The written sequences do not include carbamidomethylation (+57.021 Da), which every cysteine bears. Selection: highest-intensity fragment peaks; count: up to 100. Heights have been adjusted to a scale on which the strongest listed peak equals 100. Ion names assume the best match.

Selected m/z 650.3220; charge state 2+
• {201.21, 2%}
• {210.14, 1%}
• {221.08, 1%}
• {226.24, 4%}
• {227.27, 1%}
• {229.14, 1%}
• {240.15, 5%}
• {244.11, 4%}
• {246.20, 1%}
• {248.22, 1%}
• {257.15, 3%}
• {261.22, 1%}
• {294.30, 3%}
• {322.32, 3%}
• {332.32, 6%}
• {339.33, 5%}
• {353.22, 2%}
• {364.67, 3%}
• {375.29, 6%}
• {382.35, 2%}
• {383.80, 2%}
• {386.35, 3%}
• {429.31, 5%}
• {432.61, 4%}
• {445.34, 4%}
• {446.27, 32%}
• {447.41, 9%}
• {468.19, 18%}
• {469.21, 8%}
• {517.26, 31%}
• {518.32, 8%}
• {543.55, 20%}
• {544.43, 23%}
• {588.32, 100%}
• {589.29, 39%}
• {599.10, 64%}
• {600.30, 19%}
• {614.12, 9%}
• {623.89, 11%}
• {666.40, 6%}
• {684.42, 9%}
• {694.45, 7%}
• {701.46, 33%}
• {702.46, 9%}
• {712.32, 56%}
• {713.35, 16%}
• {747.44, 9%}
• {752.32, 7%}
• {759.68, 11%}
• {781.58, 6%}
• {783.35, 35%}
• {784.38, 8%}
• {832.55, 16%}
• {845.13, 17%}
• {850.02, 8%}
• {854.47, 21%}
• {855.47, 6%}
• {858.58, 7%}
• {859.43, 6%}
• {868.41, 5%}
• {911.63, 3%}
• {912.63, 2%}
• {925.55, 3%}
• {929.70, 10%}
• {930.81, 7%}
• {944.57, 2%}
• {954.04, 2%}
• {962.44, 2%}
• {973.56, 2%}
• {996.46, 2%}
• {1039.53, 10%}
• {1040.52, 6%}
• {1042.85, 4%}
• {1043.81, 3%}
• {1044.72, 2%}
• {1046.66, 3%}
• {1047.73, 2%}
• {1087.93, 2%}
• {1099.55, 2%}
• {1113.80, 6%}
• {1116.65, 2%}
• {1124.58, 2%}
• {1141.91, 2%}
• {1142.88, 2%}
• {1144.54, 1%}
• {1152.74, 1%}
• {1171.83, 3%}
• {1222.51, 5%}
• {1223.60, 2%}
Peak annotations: 261.22 [y2 +NK], 332.32 [y3 +A], 446.27 [y4 +N], 517.26 [y5 +A], 588.32 [y6 +A], 701.46 [y7 +I], 832.55 [y8 +M], 339.33 [b3 +[Gln->pyro-Glu]-QLN], 468.19 [b4 +E], 599.10 [b5 +M], 712.32 [b6 +I], 783.35 [b7 +A], 854.47 [b8 +A], 1039.53 [b10 +NA], 244.11 [y2-NH3], 429.31 [y4-NH3], 684.42 [y7-NH3], 694.45 [b6-H2O], 447.41 [y4 isotope], 518.32 [y5 isotope], 589.29 [y6 isotope], 600.30 [b5 isotope], 702.46 [y7 isotope], 713.35 [b6 isotope], 784.38 [b7 isotope], 855.47 [b8 isotope], 1040.52 [b10 isotope]
Likeliest peptide: [Gln->pyro-Glu]-QLNEMIAANANK
Match confidence: confident, 99%
Chemical formula: C54H90N16O19S | Calculated mass: 1298.6289 Da | Precursor error: +0.4 ppm | Share of listed intensity explained: 67% | Cleavages seen: 8 of 11

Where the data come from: Peptides were produced with trypsin as the protease. MS used: LTQ Orbitrap Velos. Expect fragment mass errors of up to 0.5 m/z.